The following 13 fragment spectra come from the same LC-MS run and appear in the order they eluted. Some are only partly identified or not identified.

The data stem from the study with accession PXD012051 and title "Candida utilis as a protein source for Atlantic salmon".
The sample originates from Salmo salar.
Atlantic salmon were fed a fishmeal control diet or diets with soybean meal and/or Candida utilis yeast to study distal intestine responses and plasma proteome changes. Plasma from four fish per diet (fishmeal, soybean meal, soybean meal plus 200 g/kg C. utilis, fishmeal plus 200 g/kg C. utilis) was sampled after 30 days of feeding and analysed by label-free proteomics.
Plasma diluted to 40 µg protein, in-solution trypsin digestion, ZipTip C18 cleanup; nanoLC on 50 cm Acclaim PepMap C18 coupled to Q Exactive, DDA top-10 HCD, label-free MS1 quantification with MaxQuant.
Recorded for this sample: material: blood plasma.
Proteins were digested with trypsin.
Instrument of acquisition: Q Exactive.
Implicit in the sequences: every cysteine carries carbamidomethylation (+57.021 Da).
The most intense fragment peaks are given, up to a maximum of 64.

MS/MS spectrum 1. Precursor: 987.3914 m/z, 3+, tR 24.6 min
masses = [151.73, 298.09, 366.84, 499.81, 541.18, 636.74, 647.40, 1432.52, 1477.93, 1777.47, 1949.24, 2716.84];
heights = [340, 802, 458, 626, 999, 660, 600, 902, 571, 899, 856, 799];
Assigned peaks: y12 1432.52, b2 298.09, b4 541.18, b11++ 636.74
ID: HCDQPSTATNCAIANGGCDHECQNNK with an M+1 precursor (confidence 55%); or something unlisted (confidence 45%)
Neutral mass: 2959.152 Da (M+1 peak)

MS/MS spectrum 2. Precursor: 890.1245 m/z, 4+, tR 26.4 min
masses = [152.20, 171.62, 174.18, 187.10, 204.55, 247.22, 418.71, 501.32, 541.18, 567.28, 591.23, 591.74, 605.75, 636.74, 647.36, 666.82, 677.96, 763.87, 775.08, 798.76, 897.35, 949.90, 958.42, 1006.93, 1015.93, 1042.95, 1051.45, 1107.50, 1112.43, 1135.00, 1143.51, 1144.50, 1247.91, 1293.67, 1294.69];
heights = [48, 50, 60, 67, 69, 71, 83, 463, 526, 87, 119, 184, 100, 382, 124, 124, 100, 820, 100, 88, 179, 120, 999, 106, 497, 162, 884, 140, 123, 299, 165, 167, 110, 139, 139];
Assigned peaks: y4 501.32, y12++ 763.87, y16++ 958.42, y17++ 1015.93, y18++ 1051.45, y20++ 1143.51, b4 541.18, b8 897.35, b10 1112.43, b11++ 636.74, y16-NH3++ 949.90, y17-H2O++ 1006.93, y20-NH3++ 1135.00
ID: HCDQPSTATNCAIAN[Deamidated]GGCDHECQNNKDGLRR (confidence 90%)
Formula: C136H217N51O54S4
Intensity explained: 70%
Neutral mass: 3556.469 Da

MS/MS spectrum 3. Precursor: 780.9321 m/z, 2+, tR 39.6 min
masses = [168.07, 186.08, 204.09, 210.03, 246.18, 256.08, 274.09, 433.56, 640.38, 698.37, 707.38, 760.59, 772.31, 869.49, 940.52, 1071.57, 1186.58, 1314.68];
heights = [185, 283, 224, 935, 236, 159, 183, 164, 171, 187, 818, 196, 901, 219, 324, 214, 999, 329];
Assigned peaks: y2 246.18, b5 640.38, b7 869.49, b8 940.52, b9 1071.57, b10 1186.58, b11 1314.68, b12++ 707.38, b12-H2O++ 698.37
ID: IREQLQTAMDKVK with an M+1 precursor (confidence 99%)
Formula: C66H118N20O21S
Intensity explained: 52%
Neutral mass: 1559.850 Da (M+1 peak)

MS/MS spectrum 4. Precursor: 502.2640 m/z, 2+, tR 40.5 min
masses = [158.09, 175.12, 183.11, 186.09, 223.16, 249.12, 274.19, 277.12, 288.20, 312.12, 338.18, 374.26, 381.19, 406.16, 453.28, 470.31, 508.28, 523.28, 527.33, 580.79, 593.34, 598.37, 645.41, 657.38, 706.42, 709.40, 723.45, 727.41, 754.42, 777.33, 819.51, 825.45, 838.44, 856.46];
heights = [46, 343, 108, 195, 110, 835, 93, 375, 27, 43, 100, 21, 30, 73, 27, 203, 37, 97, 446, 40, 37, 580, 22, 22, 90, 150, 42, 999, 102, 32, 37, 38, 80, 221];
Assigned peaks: y1 175.12, y2 274.19, y4 470.31, y5 527.33, y6 598.37, y7 727.41, y8 856.46, b2 277.12, b3 406.16, y1-NH3 158.09, y4-NH3 453.28, y7-H2O 709.40, y8-H2O 838.44, a2 249.12
ID: FEEAGPVVR (confidence 99%)
Formula: C45H70N12O14
Intensity explained: 78%
Neutral mass: 1002.513 Da

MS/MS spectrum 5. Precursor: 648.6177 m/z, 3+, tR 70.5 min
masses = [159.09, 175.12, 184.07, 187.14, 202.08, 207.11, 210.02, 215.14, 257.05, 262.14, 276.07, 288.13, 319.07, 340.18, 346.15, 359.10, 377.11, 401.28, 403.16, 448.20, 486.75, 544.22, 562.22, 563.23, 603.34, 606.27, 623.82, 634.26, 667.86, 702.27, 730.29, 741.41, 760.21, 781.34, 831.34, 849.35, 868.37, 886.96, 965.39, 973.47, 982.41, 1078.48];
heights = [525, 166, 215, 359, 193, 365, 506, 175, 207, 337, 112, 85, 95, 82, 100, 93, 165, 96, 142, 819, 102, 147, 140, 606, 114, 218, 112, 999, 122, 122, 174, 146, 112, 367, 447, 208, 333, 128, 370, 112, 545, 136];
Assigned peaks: y2 262.14, y4 448.20, y5 563.23, y6 634.26, y7 781.34, y8 868.37, y9 982.41, b3 346.15, b5 562.22, b7 849.35, y9-NH3 965.39, b5-H2O 544.22, b6-H2O 730.29, b7-H2O 831.34, internal NS-H2O 184.07, internal TI-CO 187.14, internal NS 202.08, internal TI 215.14, internal CD 276.07, internal TW 288.13, internal CDT-H2O 359.10, internal CDT 377.11, internal DTW 403.16, Imm-W 159.09
ID: GKCDTWTINSFADGES[Formyl]K (confidence 90%)
Formula: C82H122N22O31S
Intensity explained: 72%
Neutral mass: 1942.831 Da

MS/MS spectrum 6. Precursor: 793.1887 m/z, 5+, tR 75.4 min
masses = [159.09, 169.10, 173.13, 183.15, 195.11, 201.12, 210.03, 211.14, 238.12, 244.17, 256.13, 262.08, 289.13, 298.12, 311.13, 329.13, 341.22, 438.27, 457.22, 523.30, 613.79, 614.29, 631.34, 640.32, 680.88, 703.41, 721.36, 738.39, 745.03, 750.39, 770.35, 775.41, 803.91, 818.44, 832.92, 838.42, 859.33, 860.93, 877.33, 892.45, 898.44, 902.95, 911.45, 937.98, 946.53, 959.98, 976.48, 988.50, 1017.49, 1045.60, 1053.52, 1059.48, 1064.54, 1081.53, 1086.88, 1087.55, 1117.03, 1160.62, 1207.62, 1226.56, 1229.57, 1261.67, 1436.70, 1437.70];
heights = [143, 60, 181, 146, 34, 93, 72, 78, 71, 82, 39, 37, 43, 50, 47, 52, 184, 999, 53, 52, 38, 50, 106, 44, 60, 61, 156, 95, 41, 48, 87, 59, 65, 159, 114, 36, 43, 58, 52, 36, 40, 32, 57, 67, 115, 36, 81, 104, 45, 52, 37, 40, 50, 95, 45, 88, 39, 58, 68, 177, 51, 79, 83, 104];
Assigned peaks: y6 703.41, y7 818.44, y8 946.53, y9 1045.60, y9++ 523.30, y10 1160.62, y11 1261.67, y11++ 631.34, y12++ 680.88, y13++ 738.39, y14++ 803.91, y15++ 860.93, y16++ 911.45, y17++ 959.98, y17+++ 640.32, y18++ 988.50, y29+++ 1086.88, y16-NH3++ 902.95, internal SPA-H2O 238.12, internal SPA 256.13
ID: GDSPASSTPIYISHKTDVEGPTNMDVTDVKDNTITVR with an M+1 precursor (confidence 90%)
Formula: C167H270N46O63S
Intensity explained: 25%
Neutral mass: 3960.907 Da (M+1 peak)

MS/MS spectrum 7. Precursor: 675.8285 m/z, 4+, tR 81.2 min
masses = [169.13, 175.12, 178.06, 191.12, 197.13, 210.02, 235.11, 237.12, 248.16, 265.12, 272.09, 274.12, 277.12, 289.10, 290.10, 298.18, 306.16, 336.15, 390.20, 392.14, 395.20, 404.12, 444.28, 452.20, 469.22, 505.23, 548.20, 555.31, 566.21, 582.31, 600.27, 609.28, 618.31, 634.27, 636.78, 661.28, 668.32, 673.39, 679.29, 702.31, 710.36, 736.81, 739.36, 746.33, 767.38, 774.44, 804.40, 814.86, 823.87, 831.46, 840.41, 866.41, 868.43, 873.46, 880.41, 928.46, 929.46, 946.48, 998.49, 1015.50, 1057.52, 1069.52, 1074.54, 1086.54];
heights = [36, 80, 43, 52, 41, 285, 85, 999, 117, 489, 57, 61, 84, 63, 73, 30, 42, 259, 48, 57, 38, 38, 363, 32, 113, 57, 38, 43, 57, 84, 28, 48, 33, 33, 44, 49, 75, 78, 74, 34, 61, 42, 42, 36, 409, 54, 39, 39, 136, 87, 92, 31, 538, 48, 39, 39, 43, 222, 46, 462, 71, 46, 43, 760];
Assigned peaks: y1 175.12, y3 395.20, y5 668.32, y6 739.36, y7 840.41, y24+++ 866.41, b12++ 636.78, b13++ 702.31, b16++ 823.87, b17++ 880.41, b14-H2O++ 736.81, b16-H2O++ 814.86
ID: TTDGRVTMEHSGMSVGLVTACLYGR with an M+2 precursor (confidence 90%)
Formula: C111H184N34O38S3
Intensity explained: 9%
Neutral mass: 2699.285 Da (M+2 peak)

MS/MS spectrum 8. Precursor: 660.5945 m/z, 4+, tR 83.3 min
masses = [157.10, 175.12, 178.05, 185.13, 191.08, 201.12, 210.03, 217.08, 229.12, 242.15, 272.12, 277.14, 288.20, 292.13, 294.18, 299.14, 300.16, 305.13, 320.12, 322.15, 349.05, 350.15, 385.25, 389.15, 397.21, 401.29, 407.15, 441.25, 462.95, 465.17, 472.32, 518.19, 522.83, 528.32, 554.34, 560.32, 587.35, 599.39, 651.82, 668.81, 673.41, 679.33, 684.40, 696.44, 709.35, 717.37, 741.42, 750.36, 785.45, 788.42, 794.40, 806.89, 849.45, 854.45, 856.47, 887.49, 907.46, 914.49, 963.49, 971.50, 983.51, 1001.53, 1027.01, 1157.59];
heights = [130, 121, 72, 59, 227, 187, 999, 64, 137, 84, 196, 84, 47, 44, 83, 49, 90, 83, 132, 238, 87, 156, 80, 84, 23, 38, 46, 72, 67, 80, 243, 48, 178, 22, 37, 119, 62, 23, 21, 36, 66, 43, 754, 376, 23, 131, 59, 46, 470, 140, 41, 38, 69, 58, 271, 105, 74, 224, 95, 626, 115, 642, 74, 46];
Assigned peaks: y2 294.18, y3 441.25, y4 554.34, y6 854.45, y15++ 907.46, y16++ 971.50, b2 157.10, b3 272.12, y17-NH3++ 1027.01
ID: GVDLALQQLNSHSGVQHHYLFFK with an M+1 precursor (confidence 85%); or something unlisted (confidence 15%)
Formula: C121H180N34O33
Intensity explained: 15%
Neutral mass: 2638.349 Da (M+1 peak)

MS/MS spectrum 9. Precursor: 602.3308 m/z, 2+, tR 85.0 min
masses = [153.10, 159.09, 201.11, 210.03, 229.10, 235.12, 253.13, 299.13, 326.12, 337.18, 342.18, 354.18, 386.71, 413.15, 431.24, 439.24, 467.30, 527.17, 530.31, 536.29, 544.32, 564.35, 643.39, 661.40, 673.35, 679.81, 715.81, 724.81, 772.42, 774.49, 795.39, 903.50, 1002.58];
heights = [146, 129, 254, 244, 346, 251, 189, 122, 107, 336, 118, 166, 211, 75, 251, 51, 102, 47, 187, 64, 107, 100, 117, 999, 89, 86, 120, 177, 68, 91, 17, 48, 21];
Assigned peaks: y4 467.30, y5 564.35, y6 661.40, y7 774.49, y9 1002.58, b3 299.13, b4-NH3 413.15, internal PML 342.18, internal PPHV 431.24, internal PMLP 439.24, internal PPHVV 530.31, internal PMLPP 536.29, internal PMLPPH 673.35
ID: SNPMLPPHVVL (confidence 99%)
Formula: C55H90N14O14S
Intensity explained: 42%
Neutral mass: 1202.647 Da

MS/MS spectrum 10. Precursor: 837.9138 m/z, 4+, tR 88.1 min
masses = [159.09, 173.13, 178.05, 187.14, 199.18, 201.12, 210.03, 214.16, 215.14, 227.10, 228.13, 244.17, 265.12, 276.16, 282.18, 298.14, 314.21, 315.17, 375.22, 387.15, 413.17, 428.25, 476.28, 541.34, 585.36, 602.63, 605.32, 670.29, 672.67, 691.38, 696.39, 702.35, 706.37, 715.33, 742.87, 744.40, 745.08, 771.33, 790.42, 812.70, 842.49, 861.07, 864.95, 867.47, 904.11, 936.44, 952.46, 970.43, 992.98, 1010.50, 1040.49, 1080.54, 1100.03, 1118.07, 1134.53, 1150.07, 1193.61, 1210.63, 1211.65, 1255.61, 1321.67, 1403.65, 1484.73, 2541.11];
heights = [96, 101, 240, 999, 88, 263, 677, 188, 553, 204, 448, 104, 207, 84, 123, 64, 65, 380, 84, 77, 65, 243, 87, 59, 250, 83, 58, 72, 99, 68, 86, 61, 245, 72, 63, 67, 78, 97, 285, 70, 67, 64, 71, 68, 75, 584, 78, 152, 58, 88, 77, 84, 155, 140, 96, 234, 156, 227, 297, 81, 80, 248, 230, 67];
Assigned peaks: y2 276.16, y3 375.22, y5 585.36, y7 842.49, y12++ 691.38, y17++ 1010.50, y24++ 1403.65, b2 201.12, b4 428.25, b5 541.34, y6-H2O 696.39, b3-H2O 282.18, a2 173.13
ID: ISVQIPEADKDMYECSVSHAMLKEPIVEK with an M+2 precursor (confidence 90%)
Formula: C145H236N36O48S3
Intensity explained: 16%
Neutral mass: 3347.626 Da (M+2 peak)

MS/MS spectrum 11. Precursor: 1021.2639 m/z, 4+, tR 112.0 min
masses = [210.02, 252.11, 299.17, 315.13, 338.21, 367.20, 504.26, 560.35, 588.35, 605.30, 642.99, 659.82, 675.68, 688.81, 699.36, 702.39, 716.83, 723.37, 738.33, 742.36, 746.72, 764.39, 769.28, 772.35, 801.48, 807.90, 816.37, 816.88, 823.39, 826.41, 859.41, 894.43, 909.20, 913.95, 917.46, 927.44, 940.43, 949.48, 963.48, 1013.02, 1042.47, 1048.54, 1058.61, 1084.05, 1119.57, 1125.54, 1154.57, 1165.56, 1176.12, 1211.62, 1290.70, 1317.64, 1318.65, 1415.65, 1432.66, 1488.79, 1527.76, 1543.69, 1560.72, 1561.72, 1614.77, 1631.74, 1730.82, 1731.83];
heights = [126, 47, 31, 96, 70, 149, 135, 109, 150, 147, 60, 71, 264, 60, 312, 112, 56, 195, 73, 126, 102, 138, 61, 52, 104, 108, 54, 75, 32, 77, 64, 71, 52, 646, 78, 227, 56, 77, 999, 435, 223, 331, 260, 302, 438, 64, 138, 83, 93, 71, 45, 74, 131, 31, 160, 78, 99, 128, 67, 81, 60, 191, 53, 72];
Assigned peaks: nothing assigned
ID: not identified
Neutral mass: 4081.026 Da

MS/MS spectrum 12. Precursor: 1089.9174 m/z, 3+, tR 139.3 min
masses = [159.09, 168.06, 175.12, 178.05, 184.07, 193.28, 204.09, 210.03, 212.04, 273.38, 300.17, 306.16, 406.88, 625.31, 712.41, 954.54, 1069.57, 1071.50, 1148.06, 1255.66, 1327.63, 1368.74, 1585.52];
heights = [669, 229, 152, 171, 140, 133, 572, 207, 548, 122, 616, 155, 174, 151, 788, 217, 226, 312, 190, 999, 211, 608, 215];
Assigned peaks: y1 175.12, y7 712.41, y9 954.54, y10 1069.57, y12 1255.66, y13 1368.74, internal LW 300.17, Imm-W 159.09
ID: VDWTDAERSAILGLWGKISVDEIGPQALAR with an M+1 precursor (confidence 60%); or something unlisted (confidence 40%)
Neutral mass: 3266.730 Da (M+1 peak)

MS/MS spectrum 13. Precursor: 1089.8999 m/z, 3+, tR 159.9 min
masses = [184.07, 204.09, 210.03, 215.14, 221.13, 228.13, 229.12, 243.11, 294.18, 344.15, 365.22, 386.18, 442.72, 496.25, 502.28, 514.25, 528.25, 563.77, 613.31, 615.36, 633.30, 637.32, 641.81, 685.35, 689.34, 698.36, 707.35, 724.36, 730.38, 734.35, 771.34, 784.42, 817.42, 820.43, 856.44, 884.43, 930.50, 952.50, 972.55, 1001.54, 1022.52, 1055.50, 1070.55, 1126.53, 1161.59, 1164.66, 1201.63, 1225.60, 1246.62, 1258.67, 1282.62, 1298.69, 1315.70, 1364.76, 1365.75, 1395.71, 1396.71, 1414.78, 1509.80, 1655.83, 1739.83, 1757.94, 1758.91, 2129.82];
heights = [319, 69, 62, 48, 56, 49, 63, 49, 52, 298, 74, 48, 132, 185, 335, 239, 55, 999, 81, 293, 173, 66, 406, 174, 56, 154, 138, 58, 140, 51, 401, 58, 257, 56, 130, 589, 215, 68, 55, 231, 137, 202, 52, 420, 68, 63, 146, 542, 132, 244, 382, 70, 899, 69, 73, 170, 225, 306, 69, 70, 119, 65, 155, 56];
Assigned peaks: y2 294.18, y3 365.22, y4 502.28, y5 615.36, y6 730.38, y7 817.42, y8 930.50, y9 1001.54, y11 1201.63, y12 1258.67, y13 1315.70, y14 1414.78, y17 1757.94, b5 496.25, b8 771.34, b8++ 386.18, b9 884.43, b9++ 442.72, b11 1055.50, b11++ 528.25, b12 1126.53, b12++ 563.77, b13 1225.60, b13++ 613.31, b14 1282.62, b14++ 641.81, b15 1395.71, b15++ 698.36, y10-H2O 1070.55, y13-NH3 1298.69, b9-CH4SO 820.43, b13-CH4SO 1161.59, b14-NH3++ 633.30, b15-H2O++ 689.34, a9 856.44, internal TI 215.14, internal AVG 228.13, internal ID 229.12, internal GNA 243.11, internal IDD 344.15, b15 iso1 1396.71
ID: HGSTIM[Oxidation]GAIGNAVGLIDDLVGGLSALSDLHAFK with an M+2 precursor (confidence 99%)
Formula: C143H233N39O46S
Intensity explained: 80%
Neutral mass: 3266.678 Da (M+2 peak)